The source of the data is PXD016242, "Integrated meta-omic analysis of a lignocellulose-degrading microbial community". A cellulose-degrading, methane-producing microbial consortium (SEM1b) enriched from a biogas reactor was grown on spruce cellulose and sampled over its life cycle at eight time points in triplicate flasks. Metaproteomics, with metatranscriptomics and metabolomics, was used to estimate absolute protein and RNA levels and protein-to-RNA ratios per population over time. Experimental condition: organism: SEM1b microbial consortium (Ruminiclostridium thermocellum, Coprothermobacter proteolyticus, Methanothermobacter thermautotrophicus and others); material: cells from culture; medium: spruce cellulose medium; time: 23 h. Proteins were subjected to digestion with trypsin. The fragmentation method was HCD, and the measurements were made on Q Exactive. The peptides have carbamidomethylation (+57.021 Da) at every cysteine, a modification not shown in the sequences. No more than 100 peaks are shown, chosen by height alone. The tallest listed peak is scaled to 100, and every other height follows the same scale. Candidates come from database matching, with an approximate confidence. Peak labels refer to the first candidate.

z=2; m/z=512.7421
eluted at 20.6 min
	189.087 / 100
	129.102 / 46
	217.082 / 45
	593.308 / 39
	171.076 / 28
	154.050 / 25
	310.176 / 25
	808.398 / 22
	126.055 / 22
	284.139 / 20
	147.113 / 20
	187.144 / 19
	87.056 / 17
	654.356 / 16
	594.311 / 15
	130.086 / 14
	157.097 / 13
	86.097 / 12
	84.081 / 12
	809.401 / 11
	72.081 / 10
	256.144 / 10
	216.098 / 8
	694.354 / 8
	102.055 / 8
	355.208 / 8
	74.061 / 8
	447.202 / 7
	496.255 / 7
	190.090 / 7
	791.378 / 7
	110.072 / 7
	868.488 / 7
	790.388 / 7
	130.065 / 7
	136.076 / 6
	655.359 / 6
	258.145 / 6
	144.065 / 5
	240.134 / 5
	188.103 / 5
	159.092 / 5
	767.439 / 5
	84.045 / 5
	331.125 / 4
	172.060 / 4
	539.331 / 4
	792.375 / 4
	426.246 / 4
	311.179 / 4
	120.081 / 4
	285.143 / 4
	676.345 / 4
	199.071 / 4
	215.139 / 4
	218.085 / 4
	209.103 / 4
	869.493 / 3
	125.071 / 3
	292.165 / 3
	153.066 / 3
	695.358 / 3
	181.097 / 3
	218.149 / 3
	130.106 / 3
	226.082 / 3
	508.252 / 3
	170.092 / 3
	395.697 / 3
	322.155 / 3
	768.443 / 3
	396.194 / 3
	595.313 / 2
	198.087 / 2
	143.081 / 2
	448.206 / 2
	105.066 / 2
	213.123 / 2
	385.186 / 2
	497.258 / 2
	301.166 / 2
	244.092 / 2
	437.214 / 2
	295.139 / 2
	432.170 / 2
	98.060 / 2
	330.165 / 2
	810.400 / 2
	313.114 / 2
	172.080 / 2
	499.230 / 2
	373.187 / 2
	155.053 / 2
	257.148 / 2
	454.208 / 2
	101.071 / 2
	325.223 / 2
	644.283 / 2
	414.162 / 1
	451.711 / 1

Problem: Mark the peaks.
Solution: 189.09 [a2]; 129.10 [y1-H2O]; 217.08 [b2]; 593.31 [y4]; 310.18 [y2]; 808.40 [y6]; 284.14 [internal PW]; 147.11 [y1]; 87.06 [imm(N)]; 594.31 [y4 13C]; 130.09 [y1-NH3]; 84.08 [imm(K-NH3)]; 809.40 [y6 13C]; 256.14 [internal PW-CO]; 216.10 [internal NT]; 694.35 [y5]; 102.06 [imm(E)]; 74.06 [imm(T)]; 447.20 [internal PWY]; 496.26 [y3]; 190.09 [a2 13C]; 791.38 [y6-NH3]; 790.39 [y6-H2O]; 136.08 [imm(Y)]; 188.10 [internal NT-CO]; 159.09 [imm(W)]; 84.05 [imm(E-H2O)]; 331.13 [b3]; 792.38 [y6-NH3 13C]; 311.18 [y2 13C]; 285.14 [internal PW 13C]; 676.35 [y5-H2O]; 199.07 [b2-H2O]; 218.09 [b2 13C]; 292.17 [y2-H2O]; 695.36 [y5 13C]; 130.11 [y1-H2O 13C]; 226.08 [internal EN-H2O]; 395.70 [y6-H2O^2]; 595.31 [y4 13C2]; 198.09 [internal NT-H2O]; 448.21 [internal PWY 13C]; 385.19 [internal TPW]; 497.26 [y3 13C]; 244.09 [internal EN]; 432.17 [b4]; 810.40 [y6 13C2]; 313.11 [b3-H2O]; 499.23 [internal NTPW]; 257.15 [internal PW-CO 13C]; 414.16 [b4-H2O]

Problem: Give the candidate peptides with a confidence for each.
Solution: SENTPWYK - 99%
Probably mixed in: GVTIDLAHAK/2 at m/z 512.79, with 157.10 [b2]; 218.15 [y2]; 258.15 [b3]; 355.21 [y3]; 426.25 [y4]; 539.33 [y5]; 654.36 [y6]; 767.44 [y7]; 868.49 [y8]